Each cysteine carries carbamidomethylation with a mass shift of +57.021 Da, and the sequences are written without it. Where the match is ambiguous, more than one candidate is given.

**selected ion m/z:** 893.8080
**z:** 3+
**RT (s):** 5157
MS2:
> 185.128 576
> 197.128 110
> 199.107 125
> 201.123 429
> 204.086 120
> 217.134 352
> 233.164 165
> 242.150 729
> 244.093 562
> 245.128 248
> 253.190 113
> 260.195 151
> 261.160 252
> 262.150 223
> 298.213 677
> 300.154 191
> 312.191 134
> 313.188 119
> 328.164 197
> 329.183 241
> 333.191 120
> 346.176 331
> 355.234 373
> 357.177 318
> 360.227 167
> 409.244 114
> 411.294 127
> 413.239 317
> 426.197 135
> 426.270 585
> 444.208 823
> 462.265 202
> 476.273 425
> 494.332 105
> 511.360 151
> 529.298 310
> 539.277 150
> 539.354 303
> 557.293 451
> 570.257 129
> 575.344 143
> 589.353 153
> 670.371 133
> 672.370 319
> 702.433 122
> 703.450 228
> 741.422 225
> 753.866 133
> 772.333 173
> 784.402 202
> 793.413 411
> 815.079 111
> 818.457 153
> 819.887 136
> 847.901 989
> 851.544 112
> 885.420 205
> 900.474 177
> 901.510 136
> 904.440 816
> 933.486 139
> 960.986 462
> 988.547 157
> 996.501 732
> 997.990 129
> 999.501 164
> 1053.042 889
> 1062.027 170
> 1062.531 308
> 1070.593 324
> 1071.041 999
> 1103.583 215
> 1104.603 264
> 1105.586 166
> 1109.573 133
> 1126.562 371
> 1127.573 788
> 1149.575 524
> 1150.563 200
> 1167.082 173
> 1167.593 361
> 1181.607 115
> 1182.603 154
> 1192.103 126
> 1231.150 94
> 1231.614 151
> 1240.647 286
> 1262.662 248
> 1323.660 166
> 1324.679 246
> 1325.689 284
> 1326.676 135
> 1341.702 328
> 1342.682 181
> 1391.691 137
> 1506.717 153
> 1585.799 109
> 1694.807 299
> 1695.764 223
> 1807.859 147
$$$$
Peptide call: no peptide assigned
Observed mass: 2678.402 Da

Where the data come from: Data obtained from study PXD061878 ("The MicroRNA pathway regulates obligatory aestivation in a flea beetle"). Sampled organism(s): Psylliodes chrysocephalus. Sample conditions: material: whole body, adult females (pool of 4). The protease here was trypsin. Setup: Q Exactive, HCD.